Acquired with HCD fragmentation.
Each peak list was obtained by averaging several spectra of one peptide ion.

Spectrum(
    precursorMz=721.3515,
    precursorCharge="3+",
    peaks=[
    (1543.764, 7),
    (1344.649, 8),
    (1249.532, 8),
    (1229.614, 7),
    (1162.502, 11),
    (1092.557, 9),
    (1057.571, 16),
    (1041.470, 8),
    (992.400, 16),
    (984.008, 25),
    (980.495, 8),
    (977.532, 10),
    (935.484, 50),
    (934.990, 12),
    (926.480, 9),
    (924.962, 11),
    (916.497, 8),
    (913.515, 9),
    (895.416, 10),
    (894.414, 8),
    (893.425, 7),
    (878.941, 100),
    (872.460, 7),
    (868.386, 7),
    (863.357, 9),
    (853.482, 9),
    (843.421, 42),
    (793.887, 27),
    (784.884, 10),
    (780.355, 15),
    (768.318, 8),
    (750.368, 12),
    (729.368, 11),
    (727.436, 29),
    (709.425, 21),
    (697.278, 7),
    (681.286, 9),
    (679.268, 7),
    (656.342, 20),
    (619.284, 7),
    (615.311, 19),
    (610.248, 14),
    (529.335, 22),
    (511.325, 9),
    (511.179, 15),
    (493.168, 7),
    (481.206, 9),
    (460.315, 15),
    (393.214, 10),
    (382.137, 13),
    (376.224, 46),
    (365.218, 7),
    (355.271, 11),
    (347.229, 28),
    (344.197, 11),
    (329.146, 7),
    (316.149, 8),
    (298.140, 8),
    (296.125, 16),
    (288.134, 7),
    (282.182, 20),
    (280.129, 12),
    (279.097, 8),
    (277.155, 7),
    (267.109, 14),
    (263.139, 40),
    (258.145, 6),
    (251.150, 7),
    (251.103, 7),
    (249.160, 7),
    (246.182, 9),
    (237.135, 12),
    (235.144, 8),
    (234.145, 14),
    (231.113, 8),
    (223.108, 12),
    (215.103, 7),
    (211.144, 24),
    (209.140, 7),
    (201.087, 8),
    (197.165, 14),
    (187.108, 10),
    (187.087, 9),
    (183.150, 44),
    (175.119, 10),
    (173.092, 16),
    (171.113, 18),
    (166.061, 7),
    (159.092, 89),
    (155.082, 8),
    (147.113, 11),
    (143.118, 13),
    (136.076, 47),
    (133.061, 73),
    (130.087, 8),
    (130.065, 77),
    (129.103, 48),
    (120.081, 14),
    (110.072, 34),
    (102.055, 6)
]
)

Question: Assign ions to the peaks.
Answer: 133.061: y1 +N, 296.125: y2 +Y, 619.284: y5 +HVS, 863.357: y7 +DE, 992.400: y8 +E, 1162.502: y10 +GL, 1249.532: y11 +S, 355.271: b3 +KII, 529.335: b5 +SS, 727.436: b7 +PT, 913.515: b8 +W, 1057.571: b10 +SG, 1543.764: b14, 279.097: y2-NH3, 511.325: b5-H2O, 709.425: b7-H2O, 924.962: b17-H2O++, 258.145: internal-SGL, 382.137: internal-DEH, 481.206: internal-DEHV, 511.179: internal-EDEH, 102.055: Imm-E, 110.072: Imm-H, 136.076: Imm-Y, 159.092: Imm-W

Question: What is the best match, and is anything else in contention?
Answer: KIISSPTWSGLEDEHVSYN, probability 99%